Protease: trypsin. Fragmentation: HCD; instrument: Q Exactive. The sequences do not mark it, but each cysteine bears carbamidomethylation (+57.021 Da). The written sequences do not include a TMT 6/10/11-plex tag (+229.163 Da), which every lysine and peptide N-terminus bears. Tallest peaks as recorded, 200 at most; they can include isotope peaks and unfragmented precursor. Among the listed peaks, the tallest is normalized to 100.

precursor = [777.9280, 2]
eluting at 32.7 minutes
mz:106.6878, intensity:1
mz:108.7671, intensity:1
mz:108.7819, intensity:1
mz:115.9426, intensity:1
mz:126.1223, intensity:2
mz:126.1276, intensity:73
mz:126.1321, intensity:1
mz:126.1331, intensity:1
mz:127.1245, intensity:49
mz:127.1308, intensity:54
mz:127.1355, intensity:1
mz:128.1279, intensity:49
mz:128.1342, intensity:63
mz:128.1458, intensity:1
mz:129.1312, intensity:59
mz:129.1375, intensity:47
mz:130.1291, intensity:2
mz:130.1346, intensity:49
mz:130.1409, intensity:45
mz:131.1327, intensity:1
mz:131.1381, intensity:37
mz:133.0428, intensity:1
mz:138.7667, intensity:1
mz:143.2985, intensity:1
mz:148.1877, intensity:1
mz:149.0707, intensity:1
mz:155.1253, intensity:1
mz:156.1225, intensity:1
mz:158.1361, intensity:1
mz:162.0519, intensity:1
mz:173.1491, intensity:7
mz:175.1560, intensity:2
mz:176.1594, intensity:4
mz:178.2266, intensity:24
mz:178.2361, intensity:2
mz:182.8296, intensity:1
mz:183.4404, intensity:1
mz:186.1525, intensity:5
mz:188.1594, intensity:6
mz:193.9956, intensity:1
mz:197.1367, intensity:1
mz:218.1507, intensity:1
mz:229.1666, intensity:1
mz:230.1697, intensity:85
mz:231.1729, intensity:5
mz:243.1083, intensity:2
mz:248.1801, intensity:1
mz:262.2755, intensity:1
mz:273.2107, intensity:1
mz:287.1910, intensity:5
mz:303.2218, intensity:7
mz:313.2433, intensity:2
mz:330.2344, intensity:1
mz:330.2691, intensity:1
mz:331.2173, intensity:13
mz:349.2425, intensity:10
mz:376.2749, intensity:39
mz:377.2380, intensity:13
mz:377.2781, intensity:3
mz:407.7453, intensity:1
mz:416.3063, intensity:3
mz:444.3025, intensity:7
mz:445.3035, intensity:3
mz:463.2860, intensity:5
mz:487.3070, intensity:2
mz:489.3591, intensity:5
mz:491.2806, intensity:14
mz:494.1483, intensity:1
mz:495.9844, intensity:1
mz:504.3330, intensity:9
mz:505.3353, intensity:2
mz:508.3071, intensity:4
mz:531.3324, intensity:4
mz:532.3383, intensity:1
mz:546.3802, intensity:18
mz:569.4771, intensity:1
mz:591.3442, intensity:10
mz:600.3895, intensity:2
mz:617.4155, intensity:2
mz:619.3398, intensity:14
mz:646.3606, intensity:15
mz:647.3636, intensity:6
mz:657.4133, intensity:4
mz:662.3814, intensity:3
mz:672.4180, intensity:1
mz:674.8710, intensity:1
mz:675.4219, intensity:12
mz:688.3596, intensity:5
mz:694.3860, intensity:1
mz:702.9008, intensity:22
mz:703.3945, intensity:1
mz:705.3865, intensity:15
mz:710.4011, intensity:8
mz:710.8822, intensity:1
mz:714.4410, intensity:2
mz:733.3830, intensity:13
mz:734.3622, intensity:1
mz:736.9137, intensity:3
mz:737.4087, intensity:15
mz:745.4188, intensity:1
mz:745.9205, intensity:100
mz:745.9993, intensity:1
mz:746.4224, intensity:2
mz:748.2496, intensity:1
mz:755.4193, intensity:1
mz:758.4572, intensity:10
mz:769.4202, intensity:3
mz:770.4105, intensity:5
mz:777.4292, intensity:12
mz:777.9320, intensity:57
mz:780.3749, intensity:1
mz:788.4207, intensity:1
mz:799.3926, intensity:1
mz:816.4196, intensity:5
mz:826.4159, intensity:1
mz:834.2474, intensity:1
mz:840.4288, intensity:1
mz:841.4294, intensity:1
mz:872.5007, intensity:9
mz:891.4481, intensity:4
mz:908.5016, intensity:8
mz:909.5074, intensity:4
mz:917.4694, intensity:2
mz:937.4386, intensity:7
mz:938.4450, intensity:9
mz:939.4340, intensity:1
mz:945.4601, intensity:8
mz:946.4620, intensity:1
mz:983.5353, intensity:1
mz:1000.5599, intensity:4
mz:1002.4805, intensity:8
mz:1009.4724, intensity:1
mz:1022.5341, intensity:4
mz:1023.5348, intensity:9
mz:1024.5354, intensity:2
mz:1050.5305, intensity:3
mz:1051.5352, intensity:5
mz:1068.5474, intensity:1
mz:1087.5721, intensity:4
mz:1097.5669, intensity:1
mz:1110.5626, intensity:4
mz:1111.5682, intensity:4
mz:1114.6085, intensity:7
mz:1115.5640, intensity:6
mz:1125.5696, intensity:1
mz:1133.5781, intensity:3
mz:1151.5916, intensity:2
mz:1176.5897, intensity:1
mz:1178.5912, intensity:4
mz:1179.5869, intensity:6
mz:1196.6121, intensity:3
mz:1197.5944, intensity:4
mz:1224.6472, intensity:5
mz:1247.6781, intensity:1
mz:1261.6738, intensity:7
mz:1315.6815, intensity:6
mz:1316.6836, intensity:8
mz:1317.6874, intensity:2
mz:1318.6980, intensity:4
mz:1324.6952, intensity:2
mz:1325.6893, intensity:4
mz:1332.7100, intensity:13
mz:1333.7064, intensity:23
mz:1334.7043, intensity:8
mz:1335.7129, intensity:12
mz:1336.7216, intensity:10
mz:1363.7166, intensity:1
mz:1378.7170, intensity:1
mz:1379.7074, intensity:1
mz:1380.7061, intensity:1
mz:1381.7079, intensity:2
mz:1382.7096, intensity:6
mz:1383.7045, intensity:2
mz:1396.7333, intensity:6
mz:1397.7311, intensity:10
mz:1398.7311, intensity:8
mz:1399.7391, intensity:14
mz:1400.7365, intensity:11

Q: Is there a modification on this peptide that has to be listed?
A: Yes, the peptide bears oxidation on M5.

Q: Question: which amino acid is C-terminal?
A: K, that is, lysine.

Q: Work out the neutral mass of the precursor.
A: 1553.841 Da, found by subtracting 1.00728 from the m/z and multiplying the difference by 2.

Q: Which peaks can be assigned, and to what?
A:
mz,ion
745.92,parent-CH4SO++
230.17,intact tag
126.13,reporter ion
128.13,reporter ion
129.13,reporter ion
127.13,reporter ion
127.12,reporter ion
128.13,reporter ion
130.13,reporter ion
129.14,reporter ion
130.14,reporter ion
376.27,y1
131.14,reporter ion
546.38,y3
705.39,a4
619.34,b3
491.28,b2
377.24,b1
733.38,b4
675.42,y4
758.46,y5-CH4SO
349.24,a1
591.34,a3
872.50,y6-CH4SO
945.46,b6-CH4SO
1002.48,b7-CH4SO
1114.61,y8-CH4SO
1115.56,b8-CH4SO
231.17,intact tag isotope
463.29,a2
489.36,y2
816.42,b5-CH4SO
1178.59,y8
1000.56,y7-CH4SO
657.41,y4-H2O
377.28,y1 isotope
746.42,parent-CH4SO++ isotope
126.12,reporter ion
130.13,reporter ion
131.13,reporter ion
126.13,reporter ion
946.46,b6-CH4SO isotope
126.13,reporter ion
127.14,reporter ion

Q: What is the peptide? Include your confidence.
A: FNQNM[+15.9949]EGLK
Confidence: highly likely, 90%

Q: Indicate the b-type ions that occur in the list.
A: b1, b2, b3 and b4.

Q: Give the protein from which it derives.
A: Apolipoprotein A-IV (Apoa4, P02651), residues 190 to 198.